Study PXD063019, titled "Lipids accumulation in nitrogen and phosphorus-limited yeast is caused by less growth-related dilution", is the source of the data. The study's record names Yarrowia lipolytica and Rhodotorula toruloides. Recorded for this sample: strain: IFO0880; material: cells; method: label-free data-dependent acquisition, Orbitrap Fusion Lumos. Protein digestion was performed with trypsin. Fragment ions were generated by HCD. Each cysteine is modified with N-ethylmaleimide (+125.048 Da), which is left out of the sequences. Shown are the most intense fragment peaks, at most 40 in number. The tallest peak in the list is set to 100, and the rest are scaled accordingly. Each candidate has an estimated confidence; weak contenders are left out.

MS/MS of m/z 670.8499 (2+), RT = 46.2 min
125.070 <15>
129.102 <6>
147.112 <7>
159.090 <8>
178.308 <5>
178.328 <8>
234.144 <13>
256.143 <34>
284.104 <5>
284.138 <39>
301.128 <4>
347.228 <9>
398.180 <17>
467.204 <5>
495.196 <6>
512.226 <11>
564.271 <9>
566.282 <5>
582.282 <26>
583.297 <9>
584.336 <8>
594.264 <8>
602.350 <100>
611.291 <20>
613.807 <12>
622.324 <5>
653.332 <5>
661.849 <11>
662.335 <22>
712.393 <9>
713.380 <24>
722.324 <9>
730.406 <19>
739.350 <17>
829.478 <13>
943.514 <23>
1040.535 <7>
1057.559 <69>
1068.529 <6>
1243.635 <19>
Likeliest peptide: PWNNVQPGTLSK
Chance of being right: 99%
Close rivals: none found
Mods: none; Monoisotopic mass: 1339.6884 Da; Precursor error: -2.4 ppm; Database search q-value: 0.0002; Measured neutral mass: 1339.685 Da; Residues the ladder does not order: P7-T9
Explained peaks: y1 147.11, y2 234.14, y3 347.23, y6 602.35, y7 730.41, y8 829.48, y9 943.51, y10 1057.56, y11 1243.64, y11++ 622.32, b2 284.14, b3 398.18, b4 512.23, b5 611.29, b6 739.35, y1-H2O 129.10, y6-H2O 584.34, y7-H2O 712.39, y7-NH3 713.38, y10-NH3 1040.54, y11-NH3++ 613.81, b4-NH3 495.20, b5-NH3 594.26, b6-NH3 722.32, a2 256.14, a5 583.30, precursor-H2O++ 661.85, precursor-NH3++ 662.34, int(WN) 301.13, Imm-W 159.09